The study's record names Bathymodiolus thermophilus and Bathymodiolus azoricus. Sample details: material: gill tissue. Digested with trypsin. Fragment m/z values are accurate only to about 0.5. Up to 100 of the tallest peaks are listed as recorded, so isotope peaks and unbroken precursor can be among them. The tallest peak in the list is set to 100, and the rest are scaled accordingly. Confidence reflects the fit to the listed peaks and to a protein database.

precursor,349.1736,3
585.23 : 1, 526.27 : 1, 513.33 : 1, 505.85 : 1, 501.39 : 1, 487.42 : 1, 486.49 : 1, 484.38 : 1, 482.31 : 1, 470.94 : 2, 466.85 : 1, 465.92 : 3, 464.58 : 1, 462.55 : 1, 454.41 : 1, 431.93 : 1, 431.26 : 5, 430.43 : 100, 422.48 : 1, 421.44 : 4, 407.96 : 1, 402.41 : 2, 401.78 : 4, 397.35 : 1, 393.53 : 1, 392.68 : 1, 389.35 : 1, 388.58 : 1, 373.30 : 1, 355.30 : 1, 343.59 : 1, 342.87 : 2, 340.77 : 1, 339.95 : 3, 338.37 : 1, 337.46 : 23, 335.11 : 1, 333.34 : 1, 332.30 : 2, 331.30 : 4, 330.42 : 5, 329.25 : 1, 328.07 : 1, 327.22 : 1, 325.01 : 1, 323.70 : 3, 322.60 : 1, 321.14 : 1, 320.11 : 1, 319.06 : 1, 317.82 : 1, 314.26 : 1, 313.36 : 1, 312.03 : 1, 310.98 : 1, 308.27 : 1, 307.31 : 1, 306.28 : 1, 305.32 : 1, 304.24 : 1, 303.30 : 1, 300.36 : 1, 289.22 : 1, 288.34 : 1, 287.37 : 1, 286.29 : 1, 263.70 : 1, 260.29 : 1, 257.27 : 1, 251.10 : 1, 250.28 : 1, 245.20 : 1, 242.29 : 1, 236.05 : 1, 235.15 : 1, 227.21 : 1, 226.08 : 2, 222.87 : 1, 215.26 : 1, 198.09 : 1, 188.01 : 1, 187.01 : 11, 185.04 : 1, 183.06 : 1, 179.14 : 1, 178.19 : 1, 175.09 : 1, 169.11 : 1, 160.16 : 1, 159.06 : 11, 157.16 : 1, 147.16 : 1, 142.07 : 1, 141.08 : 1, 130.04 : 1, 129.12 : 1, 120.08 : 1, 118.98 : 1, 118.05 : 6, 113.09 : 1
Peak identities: a2 (159.06); b2 or b4++ (187.01); y5++ (337.46); y6++ (401.78); y7-H2O++ (421.44); y7++ (430.43); y8++ (465.92)
Match: DAGEFHTLR (0.99)
Modified residues: none | Precursor mass error: +0.1 ppm | Share of listed intensity explained: 66% | Bond coverage: 4 of 8 | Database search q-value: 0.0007 | Neutral mass: 1044.499 Da | Stretches of unproven order: F5-R9